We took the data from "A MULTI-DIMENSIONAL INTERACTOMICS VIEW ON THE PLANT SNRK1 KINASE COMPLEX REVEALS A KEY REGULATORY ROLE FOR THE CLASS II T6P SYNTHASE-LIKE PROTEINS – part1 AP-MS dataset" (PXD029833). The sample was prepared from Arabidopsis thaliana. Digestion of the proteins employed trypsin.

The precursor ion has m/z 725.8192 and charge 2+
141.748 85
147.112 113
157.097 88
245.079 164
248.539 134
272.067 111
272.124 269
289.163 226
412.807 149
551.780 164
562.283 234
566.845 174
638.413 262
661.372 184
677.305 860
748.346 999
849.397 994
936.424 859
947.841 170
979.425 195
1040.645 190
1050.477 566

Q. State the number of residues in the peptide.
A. 15 residues.

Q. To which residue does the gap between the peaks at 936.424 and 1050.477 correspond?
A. The separation is 114.053, consistent with asparagine (N) at residue mass 114.043.

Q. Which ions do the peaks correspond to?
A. 147.112 (y1 +K), 562.283 (y6), 677.305 (y7 +N(deam)), 748.346 (y8 +A), 849.397 (y9 +T), 936.424 (y10 +S), 1050.477 (y11 +N), 157.097 (b2 +VG), 272.124 (b3 +D), 245.079 (int DE)

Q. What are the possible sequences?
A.
1. VGDENSTAN(deam)GEASAK | 0.98

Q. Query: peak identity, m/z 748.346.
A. m/z 748.346 is due to y8, that is, the last 8 residues (ANGEASAK), charge 1+.

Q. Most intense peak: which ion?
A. The signal at m/z 748.346 is annotated y8: the last 8 residues (ANGEASAK), charge 1+.

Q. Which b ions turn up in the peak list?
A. b2 and b3.